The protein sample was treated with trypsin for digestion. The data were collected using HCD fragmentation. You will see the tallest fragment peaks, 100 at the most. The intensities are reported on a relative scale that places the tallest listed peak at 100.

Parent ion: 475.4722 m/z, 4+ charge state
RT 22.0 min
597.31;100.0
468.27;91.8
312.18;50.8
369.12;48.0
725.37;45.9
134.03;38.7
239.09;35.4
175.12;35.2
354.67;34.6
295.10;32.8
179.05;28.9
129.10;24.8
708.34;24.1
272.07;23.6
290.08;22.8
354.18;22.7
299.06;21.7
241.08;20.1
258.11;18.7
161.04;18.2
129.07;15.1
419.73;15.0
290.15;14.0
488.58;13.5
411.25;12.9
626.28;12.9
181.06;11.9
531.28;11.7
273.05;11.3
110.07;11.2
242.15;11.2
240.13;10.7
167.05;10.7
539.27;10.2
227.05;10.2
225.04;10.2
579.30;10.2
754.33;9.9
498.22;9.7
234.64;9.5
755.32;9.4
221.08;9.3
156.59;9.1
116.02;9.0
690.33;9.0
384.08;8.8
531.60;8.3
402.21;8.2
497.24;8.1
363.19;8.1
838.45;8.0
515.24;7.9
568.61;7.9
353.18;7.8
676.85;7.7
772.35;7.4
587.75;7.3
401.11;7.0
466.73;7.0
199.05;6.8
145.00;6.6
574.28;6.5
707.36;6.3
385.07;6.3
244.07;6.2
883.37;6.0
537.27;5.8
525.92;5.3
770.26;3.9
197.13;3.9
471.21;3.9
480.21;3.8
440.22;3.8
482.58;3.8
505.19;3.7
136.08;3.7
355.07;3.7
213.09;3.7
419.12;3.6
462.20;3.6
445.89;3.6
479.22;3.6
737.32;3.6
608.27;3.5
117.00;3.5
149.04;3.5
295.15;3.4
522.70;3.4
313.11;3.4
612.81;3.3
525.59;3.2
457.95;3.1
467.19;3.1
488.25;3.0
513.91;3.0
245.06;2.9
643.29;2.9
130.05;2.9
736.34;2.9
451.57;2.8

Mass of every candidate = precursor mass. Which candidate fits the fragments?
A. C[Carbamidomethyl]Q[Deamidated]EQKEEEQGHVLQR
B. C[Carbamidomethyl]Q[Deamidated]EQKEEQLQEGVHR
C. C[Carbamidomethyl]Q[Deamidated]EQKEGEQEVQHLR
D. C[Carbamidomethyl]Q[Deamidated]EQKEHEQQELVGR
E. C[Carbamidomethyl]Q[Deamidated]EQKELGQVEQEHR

Final answer: B, C[Carbamidomethyl]Q[Deamidated]EQKEEQLQEGVHR.

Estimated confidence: firm, 99%
Assigned peaks: 110.07 Imm-H, 156.59 y2++, 175.12 y1, 234.64 y4++, 242.15 int(QL), 258.11 int(EQ), 272.07 b2-H2O, 273.05 b2-NH3, 290.08 b2, 290.15 y5-H2O++, 295.15 y2-NH3, 312.18 y2, 354.18 y6-H2O++, 354.67 y6-NH3++, 363.19 y6++, 401.11 b3-H2O, 411.25 y3, 419.12 b3, 419.73 y7++, 451.57 y11+++, 467.19 b7++, 468.27 y4, 471.21 precursor-NH3++++, 515.24 int(Q[Deamidated]EQK), 522.70 b8-NH3++, 537.27 y13+++, 539.27 y9-H2O++, 579.30 y5-H2O, 587.75 b9++, 597.31 y5, 612.81 y10++, 676.85 y11++, 707.36 y6-H2O, 708.34 y6-NH3, 725.37 y6, 838.45 y7